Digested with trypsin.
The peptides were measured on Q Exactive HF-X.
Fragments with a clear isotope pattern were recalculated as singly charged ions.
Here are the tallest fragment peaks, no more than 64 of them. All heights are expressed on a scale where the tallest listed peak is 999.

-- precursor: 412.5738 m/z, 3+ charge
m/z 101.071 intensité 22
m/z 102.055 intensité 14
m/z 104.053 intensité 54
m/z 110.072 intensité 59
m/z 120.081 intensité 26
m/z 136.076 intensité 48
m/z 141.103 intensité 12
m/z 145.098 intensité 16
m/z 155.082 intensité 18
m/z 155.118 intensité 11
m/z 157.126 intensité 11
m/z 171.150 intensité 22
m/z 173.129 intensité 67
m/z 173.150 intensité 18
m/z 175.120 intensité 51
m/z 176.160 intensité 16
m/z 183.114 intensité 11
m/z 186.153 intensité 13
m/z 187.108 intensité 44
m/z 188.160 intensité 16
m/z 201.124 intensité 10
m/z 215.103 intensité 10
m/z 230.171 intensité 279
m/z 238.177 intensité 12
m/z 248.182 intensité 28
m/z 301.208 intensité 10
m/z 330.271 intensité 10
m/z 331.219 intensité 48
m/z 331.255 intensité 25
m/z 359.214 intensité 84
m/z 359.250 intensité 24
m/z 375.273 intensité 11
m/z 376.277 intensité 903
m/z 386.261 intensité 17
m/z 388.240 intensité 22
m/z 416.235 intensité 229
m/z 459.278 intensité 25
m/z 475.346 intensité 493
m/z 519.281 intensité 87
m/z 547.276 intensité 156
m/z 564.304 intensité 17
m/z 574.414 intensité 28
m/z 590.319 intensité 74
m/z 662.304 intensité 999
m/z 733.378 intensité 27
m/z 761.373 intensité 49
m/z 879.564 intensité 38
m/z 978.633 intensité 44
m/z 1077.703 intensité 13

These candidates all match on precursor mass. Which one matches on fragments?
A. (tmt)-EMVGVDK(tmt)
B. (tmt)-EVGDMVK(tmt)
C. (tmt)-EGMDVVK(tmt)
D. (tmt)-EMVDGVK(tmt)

The answer is C. How many b and y ions does each candidate match? 2 for A, 5 for B, 9 for C and 5 for D.

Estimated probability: 99%
What each peak is: 376.277: y1 | 475.346: y2 | 238.177: y2(2+) | 574.414: y3 | 359.214: b1 | 416.235: b2 | 547.276: b3 | 662.304: b4 | 761.373: b5 | 359.250: y1-NH3 | 331.219: a1 | 388.240: a2 | 519.281: a3 | 733.378: a5 | 187.108: DV-CO internal | 215.103: DV internal | 102.055: Imm-E | 104.053: Imm-M | 230.171: cleaved tag